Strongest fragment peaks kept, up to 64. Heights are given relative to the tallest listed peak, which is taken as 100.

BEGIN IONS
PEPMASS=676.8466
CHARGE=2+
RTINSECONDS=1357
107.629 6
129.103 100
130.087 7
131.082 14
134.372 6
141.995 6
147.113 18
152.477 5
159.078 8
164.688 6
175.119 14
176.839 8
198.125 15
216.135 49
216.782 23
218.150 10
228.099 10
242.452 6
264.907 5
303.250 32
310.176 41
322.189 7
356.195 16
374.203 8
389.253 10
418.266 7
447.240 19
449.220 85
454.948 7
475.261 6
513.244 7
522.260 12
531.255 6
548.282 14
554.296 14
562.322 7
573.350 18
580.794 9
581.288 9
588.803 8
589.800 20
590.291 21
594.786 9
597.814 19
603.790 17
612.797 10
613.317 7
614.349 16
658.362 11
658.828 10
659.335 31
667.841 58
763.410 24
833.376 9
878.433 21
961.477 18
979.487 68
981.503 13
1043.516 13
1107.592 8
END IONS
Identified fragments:
mz,ion
147.113,y1 +K
310.176,y2 +Y
447.240,y3 +H
548.282,y4 +T
763.410,y6 +SK
878.433,y7 +D
979.487,y8 +T
1107.592,y9 +K
554.296,y9²⁺
597.814,y10²⁺ +S
159.078,b2 +GT
374.203,b4 +SK
1043.516,b10
522.260,b10²⁺
603.790,b11²⁺ +Y
129.103,y1-H2O
130.087,y1-NH3
531.255,y4-NH3
658.362,y5-H2O
961.477,y8-H2O
588.803,y10-H2O²⁺
228.099,b3-H2O
356.195,b4-H2O
594.786,b11-H2O²⁺
131.082,a2
667.841,parent-H2O²⁺
198.125,int. SK-H2O
216.135,int. SK
Ranking: {"GTSKTDSKTHYK": 0.99}
PTMs: none; Molecular formula: C57H93N17O21; Calculated mass: 1351.6732 Da; Mass error: +4.0 ppm; Matched intensity: 59%; Backbone bonds with an ion: 9 of 11; Neutral mass: 1351.679 Da

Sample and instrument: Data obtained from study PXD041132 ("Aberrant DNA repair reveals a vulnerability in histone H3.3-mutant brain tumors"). The material is from Homo sapiens. The sample: strain: U2OS; material: cells (histone gel bands from total extract). Proteins were proteolysed with trypsin. Fragmentation: HCD; instrument: Q Exactive HF.